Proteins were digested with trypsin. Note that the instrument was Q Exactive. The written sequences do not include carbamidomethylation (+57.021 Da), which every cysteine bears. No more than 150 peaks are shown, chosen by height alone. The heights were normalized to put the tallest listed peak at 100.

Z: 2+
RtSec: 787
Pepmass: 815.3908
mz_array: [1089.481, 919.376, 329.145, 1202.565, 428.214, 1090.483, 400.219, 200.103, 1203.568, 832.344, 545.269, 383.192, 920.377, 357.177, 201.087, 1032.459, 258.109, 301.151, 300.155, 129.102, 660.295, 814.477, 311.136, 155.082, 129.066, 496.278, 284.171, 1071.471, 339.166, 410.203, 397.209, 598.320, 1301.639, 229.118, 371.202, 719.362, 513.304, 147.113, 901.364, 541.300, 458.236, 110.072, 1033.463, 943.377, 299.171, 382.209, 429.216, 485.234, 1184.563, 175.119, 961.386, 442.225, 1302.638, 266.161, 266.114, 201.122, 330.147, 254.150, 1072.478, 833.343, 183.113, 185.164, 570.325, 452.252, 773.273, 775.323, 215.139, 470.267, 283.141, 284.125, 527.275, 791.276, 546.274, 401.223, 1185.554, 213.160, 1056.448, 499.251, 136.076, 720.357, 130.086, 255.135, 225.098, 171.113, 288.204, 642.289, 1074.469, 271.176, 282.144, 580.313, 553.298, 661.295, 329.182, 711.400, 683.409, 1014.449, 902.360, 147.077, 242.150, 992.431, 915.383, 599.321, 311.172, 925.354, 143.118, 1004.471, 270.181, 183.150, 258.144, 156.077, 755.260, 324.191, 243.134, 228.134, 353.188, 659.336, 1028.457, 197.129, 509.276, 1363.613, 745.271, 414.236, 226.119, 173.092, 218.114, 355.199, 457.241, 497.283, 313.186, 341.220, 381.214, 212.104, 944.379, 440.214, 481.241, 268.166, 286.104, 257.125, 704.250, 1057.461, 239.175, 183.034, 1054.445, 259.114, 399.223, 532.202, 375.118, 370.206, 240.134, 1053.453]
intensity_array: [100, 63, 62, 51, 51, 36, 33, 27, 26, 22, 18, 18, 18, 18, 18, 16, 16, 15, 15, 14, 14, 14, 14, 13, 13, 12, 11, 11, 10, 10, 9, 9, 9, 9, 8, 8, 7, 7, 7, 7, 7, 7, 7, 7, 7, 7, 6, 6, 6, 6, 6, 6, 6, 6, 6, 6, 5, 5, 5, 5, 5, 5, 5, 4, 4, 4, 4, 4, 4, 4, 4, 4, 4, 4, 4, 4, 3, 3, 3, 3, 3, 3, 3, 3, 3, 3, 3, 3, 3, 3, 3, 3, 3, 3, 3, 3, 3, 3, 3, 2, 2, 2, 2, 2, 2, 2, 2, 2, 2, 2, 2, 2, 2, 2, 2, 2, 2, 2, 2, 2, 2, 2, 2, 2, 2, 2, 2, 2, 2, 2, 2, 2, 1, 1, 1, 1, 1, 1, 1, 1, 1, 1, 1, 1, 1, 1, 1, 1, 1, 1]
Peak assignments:
ion	m/z
y1 +K	147.113
y2 +H	284.171
y3 +S	371.202
y4 +S	458.236
y5 +S	545.269
y6 +D	660.295
y7 +D	775.323
y8 +G	832.344
y9 +S	919.376
y10 +I	1032.459
y11 +G	1089.481
y12 +I	1202.565
y13 +V	1301.639
b2 +AG	129.066
b3 +A	200.103
b4 +E	329.145
b5 +V	428.214
b6 +I	541.300
b7 +G	598.320
b8 +I	711.400
y1-H2O	129.102
y1-NH3	130.086
y2-H2O	266.161
y6-H2O	642.289
y9-H2O	901.364
y10-H2O	1014.449
y11-H2O	1071.471
y12-H2O	1184.563
b4-H2O	311.136
b5-H2O	410.203
b7-H2O	580.313
a4	301.151
a5	400.219
a6	513.304
a7	570.325
a8	683.409
internal-IG-CO	143.118
internal-IG	171.113
internal-AE-CO	173.092
internal-IS-H2O	183.113
internal-VI-CO	185.164
internal-AE	201.087
internal-IS	201.122
internal-VI	213.160
internal-SH	225.098
internal-EV	229.118
internal-GIS-H2O	240.134
internal-GAE	258.109
internal-GIS	258.144
internal-VIG	270.181
internal-AEV-H2O	282.144
internal-AEV	300.155
internal-GAEV	357.177
internal-SGDD	375.118
internal-EVIG	399.223
immonium H	110.072
internal-GAE+i	259.114
b4+i	330.147
a5+i	401.223
b5+i	429.216
y5+i	546.274
b7+i	599.321
y6+i	661.295
y8+i	833.343
y9-H2O+i	902.360
y9+i	920.377
y10+i	1033.463
y11-H2O+i	1072.478
y11+i	1090.483
y12+i	1203.568
y13+i	1302.638
Putative IDs: {"AGAEVIGISGDDSSSHK": "very strong"}
Mods: none; Chemical formula: C66H108N20O28; Error: +1.8 ppm; Matched intensity: 76%